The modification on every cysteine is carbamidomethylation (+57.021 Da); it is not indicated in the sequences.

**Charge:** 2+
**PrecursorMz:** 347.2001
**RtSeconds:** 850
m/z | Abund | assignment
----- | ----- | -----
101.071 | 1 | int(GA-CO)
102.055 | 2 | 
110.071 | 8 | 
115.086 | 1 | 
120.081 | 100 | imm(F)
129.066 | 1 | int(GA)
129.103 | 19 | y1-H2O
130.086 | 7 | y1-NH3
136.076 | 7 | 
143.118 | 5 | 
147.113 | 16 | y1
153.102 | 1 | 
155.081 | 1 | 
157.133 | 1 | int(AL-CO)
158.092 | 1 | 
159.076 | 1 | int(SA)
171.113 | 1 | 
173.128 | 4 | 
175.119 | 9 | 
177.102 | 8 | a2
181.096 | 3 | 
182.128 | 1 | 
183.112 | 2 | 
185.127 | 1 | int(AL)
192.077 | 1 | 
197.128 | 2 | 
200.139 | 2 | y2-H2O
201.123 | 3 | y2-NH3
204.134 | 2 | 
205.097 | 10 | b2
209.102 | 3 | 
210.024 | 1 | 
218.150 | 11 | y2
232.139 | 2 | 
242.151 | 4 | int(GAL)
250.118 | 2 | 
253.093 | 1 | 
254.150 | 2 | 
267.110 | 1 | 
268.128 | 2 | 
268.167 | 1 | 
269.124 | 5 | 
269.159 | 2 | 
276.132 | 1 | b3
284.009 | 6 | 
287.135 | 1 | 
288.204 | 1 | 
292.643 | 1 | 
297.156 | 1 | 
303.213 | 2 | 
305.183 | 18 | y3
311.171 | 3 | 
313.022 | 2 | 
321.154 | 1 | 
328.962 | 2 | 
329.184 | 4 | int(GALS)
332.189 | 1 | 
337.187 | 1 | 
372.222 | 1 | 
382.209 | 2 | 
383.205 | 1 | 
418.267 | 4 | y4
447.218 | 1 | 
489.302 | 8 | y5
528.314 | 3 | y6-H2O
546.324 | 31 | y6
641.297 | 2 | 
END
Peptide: FGALSAK (prob. 99%)
Theoretical neutral mass: 692.3857 Da
Share of listed intensity explained: 71%
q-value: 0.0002
Observed mass: 692.386 Da
Order not shown by the fragments: none

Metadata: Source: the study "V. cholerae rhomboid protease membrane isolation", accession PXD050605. Sample species: Vibrio cholerae O1 biovar El Tor str. N16961. Cells lysed by French Press, membranes pelleted by ultracentrifugation, SDS-PAGE gel cut into 10 bands, in-gel trypsin digestion, nanoLC-MS/MS on Orbitrap Fusion Lumos, data-dependent acquisition. The protein sample was treated with trypsin for digestion. The mass spectrometer used for acquisition was Orbitrap Fusion Lumos.